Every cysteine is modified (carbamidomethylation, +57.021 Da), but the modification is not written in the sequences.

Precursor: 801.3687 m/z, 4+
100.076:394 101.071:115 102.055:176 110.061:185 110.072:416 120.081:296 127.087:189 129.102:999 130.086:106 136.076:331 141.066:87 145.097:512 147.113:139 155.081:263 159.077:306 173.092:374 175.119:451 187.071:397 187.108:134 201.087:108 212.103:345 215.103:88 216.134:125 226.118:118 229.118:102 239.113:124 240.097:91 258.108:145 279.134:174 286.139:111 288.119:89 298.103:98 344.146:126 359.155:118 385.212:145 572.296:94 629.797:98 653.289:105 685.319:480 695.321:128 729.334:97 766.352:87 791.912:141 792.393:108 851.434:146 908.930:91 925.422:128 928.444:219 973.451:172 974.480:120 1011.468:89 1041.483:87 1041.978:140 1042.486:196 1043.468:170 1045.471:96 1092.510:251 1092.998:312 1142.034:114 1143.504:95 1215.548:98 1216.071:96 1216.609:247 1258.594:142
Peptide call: ATGEADVEFVTHEDAVAAMSKDKN(+0.98)NMQHR
Reliability: highly likely, 90%
Mods: deamidation on N24
Mass error: +0.1 ppm
Matched intensity: 61%
Protein match: Heterogeneous nuclear ribonucleoprotein H3 (HNRNPH3, P31942)
Organism: Homo sapiens
Neutral mass: 3201.446 Da
Matched peaks: 101.07 immonium Q, 102.06 immonium E, 110.07 immonium H, 120.08 immonium F, 141.07 internal TG-H2O, 145.10 a2, 155.08 b2-H2O, 159.08 internal TG, 173.09 b2, 175.12 y1, 187.07 internal GE, 187.11 internal DV-CO, 201.09 internal EA, 212.10 b3-H2O, 215.10 internal DV, 216.13 internal SK, 229.12 internal VE, 239.11 internal TH, 240.10 internal GEA-H2O, 258.11 internal GEA, 286.14 y4++, 288.12 internal TGE, 344.15 internal DVE, 359.16 b4, 629.80 y10++, 685.32 y5, 695.32 y11++, 766.35 y13++, 908.93 y16++, 928.44 y7, 973.45 y17++, 1041.98 y18++, 1042.49 y18++ isotope, 1043.47 y8, 1092.51 y19++, 1142.03 y20++, 1215.55 y21++, 1258.59 y10

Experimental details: Sample source (organism): Homo sapiens. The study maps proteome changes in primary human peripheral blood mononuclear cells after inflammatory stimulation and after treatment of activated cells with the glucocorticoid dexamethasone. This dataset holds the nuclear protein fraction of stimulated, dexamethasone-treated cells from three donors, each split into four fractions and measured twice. Sample conditions: material: peripheral blood mononuclear cells; treatment: inflammatory stimulation plus dexamethasone; extract: nuclear proteins; method: Q Exactive LC-MS/MS. The enzyme used for digestion was trypsin. Note that fragmentation was by HCD.